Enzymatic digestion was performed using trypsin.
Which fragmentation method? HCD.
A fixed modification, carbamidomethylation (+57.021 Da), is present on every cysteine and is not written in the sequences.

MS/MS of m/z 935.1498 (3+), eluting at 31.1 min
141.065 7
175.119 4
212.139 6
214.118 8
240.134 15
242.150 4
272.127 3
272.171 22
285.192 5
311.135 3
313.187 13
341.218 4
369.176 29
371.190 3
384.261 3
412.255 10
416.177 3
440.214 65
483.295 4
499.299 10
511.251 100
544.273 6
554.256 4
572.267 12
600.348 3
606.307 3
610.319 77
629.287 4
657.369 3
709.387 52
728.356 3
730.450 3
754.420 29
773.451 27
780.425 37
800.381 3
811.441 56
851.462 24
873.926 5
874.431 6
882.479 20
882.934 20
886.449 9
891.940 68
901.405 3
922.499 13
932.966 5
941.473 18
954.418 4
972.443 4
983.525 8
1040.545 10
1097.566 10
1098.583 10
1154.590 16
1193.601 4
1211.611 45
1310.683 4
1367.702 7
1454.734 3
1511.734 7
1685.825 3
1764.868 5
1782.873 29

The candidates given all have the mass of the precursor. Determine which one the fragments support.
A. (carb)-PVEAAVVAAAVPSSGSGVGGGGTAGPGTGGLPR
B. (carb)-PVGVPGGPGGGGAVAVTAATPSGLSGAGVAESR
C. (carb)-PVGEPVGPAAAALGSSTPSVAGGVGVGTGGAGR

(carb)-PVEAAVVAAAVPSSGSGVGGGGTAGPGTGGLPR, option A. For the b and y ions, the match counts are 31 for A, 3 for B and 3 for C.

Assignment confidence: 99%
What each peak is:
175.12: y1+
272.17: y2+
499.30: y5+
600.35: y6+
657.37: y7+
754.42: y8+
811.44: y9+
882.48: y10+
983.53: y11+
1040.55: y12+
1097.57: y13+
1154.59: y14+
1211.61: y15+
606.31: y15++
1310.68: y16+
1367.70: y17+
1454.73: y18+
1685.83: y21+
1782.87: y22+
891.94: y22++
941.47: y23++
141.07: b1+
240.13: b2+
369.18: b3+
440.21: b4+
511.25: b5+
610.32: b6+
709.39: b7+
780.43: b8+
851.46: b9+
922.50: b10+
1193.60: y15-H2O+
1764.87: y22-H2O+
882.93: y22-H2O++
932.97: y23-NH3++
212.14: a2+
214.12: internal AAA
242.15: internal AAV
313.19: internal VAAA
341.22: internal AAVV
371.19: internal VEAA
416.18: internal PSSGS